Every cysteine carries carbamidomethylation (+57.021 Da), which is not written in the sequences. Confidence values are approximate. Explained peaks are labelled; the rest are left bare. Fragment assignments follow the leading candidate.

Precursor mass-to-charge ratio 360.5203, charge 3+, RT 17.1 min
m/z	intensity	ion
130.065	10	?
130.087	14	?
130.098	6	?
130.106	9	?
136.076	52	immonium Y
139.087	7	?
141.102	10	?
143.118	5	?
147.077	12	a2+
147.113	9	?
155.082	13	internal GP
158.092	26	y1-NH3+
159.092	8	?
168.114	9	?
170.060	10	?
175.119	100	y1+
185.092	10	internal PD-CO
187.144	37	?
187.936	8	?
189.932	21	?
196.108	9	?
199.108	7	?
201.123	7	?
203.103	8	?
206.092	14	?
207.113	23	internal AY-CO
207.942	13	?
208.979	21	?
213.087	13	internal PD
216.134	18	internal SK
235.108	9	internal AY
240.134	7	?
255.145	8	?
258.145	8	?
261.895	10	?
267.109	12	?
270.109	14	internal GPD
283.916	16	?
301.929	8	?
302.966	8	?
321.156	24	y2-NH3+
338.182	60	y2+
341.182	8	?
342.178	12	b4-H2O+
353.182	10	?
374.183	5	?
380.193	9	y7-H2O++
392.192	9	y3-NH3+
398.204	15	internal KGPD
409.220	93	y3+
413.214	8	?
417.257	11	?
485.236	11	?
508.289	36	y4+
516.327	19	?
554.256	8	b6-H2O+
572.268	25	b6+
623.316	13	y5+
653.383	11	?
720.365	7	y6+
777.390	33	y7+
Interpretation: SSKGPDVAYR - near certain, 99%
Formula: C46H74N14O16 | Theoretical neutral mass: 1078.5407 Da | Precursor mass error: -1.5 ppm | Explained intensity: 61% | Bond coverage: 7 of 9 | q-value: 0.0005 | From protein: Collagen type V alpha 1 chain (COL5A1, A0A5F5PRZ7) | Residues: 68-77 | Organism: Equus caballus | Order not fixed by the main ion series: S1-K3

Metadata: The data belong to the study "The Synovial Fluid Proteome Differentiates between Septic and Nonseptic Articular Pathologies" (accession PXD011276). Sample organism: Equus caballus. The sample: material: synovial fluid; health: osteoarthritis; extract: ProteoMiner low-abundance protein enrichment, on-bead tryptic digest. Digestion protease: trypsin. The peptides were measured on Q Exactive.